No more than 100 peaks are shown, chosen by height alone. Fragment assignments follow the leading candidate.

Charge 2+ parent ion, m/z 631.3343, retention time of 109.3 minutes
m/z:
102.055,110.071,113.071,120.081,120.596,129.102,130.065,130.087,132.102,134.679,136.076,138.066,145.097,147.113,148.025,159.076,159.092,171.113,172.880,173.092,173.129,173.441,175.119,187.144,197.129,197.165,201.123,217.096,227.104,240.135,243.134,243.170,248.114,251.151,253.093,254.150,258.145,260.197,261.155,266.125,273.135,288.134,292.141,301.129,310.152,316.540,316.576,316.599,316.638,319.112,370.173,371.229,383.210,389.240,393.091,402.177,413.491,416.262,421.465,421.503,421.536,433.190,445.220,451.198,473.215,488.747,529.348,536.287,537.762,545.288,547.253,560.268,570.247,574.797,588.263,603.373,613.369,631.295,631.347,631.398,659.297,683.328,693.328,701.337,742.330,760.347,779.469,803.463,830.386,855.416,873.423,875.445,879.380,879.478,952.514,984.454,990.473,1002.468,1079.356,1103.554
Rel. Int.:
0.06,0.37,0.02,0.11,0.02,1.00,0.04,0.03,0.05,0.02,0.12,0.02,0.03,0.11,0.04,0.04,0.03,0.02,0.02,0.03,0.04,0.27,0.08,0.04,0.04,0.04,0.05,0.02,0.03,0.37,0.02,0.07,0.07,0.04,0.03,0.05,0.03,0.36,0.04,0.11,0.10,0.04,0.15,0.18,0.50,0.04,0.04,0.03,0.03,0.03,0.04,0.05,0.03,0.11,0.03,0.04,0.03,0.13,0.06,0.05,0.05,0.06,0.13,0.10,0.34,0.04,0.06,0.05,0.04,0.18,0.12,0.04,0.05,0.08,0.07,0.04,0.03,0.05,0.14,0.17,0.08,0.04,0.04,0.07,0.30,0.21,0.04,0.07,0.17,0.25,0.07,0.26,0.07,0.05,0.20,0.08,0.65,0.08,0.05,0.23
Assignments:
132.102: y(1)
260.197: y(2)
389.240: y(3)
603.373: y(5)
952.514: y(7)
545.288: y(8) 2+
173.092: b(2)
310.152: b(3)
473.215: b(4)
659.297: b(5)
760.347: b(6)
873.423: b(7)
1002.468: b(8)
243.170: y(2)-NH3
371.229: y(3)-H2O
536.287: y(8)-H2O 2+
292.141: b(3)-H2O
742.330: b(6)-H2O
855.416: b(7)-H2O
984.454: b(8)-H2O
145.097: a(2)
445.220: a(4)
402.177: int THY
433.190: int YWT-H2O
451.198: int YWT
102.055: imm E
110.071: imm H
136.076: imm Y
159.092: imm W
Likeliest peptide: ATHYWTLEKL (99%)
Mods: none | Precursor mass error: +3.0 ppm | Bond coverage: 8 of 9 | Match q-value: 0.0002 | Protein: Kinesin-like protein KIF1A (KIF1A, Q12756) | Taxon: Homo sapiens | Neutral mass: 1260.654 Da | Residues the ladder does not order: A1-T2

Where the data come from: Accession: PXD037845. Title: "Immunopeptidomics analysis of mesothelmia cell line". In terms of species, the sample is from Homo sapiens. The experiment did not involve protease digestion of the sample. Spectra were acquired on Orbitrap Fusion.